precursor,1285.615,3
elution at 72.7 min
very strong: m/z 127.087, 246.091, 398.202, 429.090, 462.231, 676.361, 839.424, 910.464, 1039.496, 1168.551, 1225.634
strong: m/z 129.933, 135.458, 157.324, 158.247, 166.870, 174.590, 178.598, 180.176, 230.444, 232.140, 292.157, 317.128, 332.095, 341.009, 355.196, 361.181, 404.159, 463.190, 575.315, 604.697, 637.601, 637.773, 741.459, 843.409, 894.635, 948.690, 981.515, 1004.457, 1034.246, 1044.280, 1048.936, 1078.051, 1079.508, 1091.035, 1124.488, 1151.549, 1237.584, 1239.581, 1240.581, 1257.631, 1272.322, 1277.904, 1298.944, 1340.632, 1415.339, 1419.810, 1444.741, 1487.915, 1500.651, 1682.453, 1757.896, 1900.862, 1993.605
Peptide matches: {"[Carbamyl]-AMASINERPVIFALSNPTAQAEC[Carbamidomethyl]TAEEAYTLTEGR": "99%"}
Modified residues: carbamylation on the N-terminus and carbamidomethylation on C23
Molecular formula: C163H260N46O58S2
Theoretical neutral mass: 3853.8251 Da
Cleavages seen: 18 of 34
Protein: NAD-dependent malic enzyme, mitochondrial (ME2, P23368)
Position in protein: 406-440
Protein's organism: Homo sapiens
Order not fixed by the main ion series: A1-M2, I5-I11, F12-N16, P17-Q20, A21-E22, G34-R35
Annotation:
- 232.140: y2
- 361.181: y3
- 462.231: y4
- 575.315: y5
- 676.361: y6
- 839.424: y7
- 910.464: y8
- 1039.496: y9
- 1168.551: y10
- 1239.581: y11
- 1340.632: y12
- 1500.651: y13
- 246.091: b2
- 317.128: b3
- 404.159: b4
- 1225.634: b11
- 1757.896: b16
- 1078.051: b20(2+)
- 398.202: int PTAQ
- 1240.581: y11+i

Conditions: Sample origin: Homo sapiens. The sample: clinical group: histologically normal; time: adult; material: platelets; extract: SDS-PAGE gel protein fractionation; method: gel fractionation, LTQ Orbitrap Velos; fraction: 29. The proteins had been digested by trypsin. Ions fragmented via HCD.